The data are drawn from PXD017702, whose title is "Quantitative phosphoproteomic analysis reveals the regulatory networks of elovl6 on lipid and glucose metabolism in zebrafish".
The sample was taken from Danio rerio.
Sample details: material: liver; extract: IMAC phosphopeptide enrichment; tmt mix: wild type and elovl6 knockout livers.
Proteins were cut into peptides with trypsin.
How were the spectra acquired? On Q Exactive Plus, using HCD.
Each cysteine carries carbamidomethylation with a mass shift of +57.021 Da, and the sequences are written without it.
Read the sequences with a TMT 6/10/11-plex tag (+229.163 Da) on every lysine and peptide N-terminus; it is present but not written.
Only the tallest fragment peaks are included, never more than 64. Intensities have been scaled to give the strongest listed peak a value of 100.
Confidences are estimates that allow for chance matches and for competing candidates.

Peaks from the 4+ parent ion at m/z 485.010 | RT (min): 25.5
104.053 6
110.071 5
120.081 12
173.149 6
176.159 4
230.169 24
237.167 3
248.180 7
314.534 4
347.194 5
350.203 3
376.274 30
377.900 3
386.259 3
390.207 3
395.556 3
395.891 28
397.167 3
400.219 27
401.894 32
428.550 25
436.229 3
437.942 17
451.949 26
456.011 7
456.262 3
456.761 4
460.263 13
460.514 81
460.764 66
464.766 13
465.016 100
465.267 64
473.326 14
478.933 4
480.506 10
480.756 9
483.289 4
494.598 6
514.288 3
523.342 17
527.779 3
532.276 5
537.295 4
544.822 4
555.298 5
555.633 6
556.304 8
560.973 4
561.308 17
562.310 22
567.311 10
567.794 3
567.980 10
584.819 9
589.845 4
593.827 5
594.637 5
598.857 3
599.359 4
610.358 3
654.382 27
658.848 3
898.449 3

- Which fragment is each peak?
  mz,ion
376.274,y1 +K
523.342,y2 +F
654.382,y3 +M
898.449,y5 +ED
527.779,y6 2+ +R
514.288,y8 3+ +KE
397.167,b1 +S(ph)
347.194,b4 3+ +KER
390.207,b5 3+ +E
428.550,b6 3+ +D
658.848,b7-H3PO4 2+
460.514,precursor-H3PO4 4+
480.506,precursor-H2O 4+
480.756,precursor-NH3 4+
104.053,immonium M
120.081,immonium F
230.169,tag ion
460.764,precursor-H3PO4 4+ 13C

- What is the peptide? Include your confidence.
  S(ph)KEREDMFK
Confidence: 99%

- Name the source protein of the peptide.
  Serine/threonine-protein kinase PRP4 homolog (prpf4ba, B0V1K6), residues 477 to 485.

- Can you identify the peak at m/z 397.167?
  m/z 397.167 is labelled b1, which refers to the first residue (S), charge 1+.